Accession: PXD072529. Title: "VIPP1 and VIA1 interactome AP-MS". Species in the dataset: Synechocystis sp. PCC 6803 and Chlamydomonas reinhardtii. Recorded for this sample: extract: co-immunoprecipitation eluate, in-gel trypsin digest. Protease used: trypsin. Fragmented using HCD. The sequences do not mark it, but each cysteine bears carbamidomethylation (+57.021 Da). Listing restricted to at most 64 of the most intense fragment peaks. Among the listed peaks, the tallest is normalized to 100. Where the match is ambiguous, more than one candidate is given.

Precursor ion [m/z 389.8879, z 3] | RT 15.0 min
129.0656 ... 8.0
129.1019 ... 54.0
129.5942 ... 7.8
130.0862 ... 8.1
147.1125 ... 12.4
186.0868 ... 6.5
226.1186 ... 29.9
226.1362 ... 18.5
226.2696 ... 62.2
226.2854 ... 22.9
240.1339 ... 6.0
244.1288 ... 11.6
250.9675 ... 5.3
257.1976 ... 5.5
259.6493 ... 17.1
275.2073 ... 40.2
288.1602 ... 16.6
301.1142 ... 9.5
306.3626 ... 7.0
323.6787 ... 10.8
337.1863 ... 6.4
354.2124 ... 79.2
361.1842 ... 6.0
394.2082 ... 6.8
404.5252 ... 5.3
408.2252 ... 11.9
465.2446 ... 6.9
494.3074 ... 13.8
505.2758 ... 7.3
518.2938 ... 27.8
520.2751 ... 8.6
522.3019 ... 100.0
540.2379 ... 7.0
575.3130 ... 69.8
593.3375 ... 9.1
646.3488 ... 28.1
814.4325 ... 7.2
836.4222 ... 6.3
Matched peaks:
147.1125  y1
275.2073  y2
518.2938  y5
259.6493  y5++
575.3130  y6
288.1602  y6++
646.3488  y7
323.6787  y7++
814.4325  y9
520.2751  y12++
354.2124  b4
226.1362  b5++
522.3019  b6
593.3375  b7
129.1019  y1-H2O
130.0862  y1-NH3
257.1976  y2-H2O
129.5942  y2-NH3++
337.1863  b4-NH3
505.2758  b6-NH3
494.3074  a6
129.0656  internal-GA
186.0868  internal-AGG
226.1186  internal-PGA
240.1339  internal-APA
244.1288  internal-DK
301.1142  internal-GGAD
394.2082  internal-PGAPA
465.2446  internal-PGAPAA
Candidate: KPGAPAAGGADKK
Posterior probability: 99%
Competing matches: none in contention
Modified residues: none
Theoretical neutral mass: 1166.6408 Da
Explained intensity: 83%
Protein: glutamate--tRNA ligase (CHLRE_11g467547v5, A8JF35)
Protein positions: 174-186
Precursor neutral mass: 1166.642 Da
Order not shown by the fragments: P2-A4, G9-D11